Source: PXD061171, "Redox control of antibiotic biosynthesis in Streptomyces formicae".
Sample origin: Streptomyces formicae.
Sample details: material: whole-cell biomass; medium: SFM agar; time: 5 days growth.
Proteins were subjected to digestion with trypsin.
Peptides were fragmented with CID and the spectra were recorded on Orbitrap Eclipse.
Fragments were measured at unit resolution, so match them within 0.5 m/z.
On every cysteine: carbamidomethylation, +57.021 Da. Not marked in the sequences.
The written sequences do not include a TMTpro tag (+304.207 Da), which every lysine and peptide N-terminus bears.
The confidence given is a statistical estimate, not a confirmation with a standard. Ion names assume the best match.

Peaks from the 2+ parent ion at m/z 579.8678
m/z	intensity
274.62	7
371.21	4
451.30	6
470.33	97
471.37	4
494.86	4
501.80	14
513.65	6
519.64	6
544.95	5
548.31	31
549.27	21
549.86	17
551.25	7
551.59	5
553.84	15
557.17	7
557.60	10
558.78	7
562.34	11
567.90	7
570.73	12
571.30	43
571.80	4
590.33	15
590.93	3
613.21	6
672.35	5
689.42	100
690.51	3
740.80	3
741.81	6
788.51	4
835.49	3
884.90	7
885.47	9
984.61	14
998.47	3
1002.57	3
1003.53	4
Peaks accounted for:
y3 +PVR 371.21
y4 +V 470.33
b3 +RLD 689.42
b4 +V 788.51
b5 +P 885.47
b6 +V 984.61
b3-NH3 672.35
p-H2O^2+ 571.30
y4 isotope 471.37
b3 isotope 690.51
Peptide matches: {"RLDVPVR": "90%"}
Calculated monoisotopic mass: 1157.7205 Da; Intensity explained: 52%; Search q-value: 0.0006; Protein: Nicotinate-nucleotide--dimethylbenzimidazole phosphoribosyltransferase (cobT, A0A291Q6R8); Residues: 107-113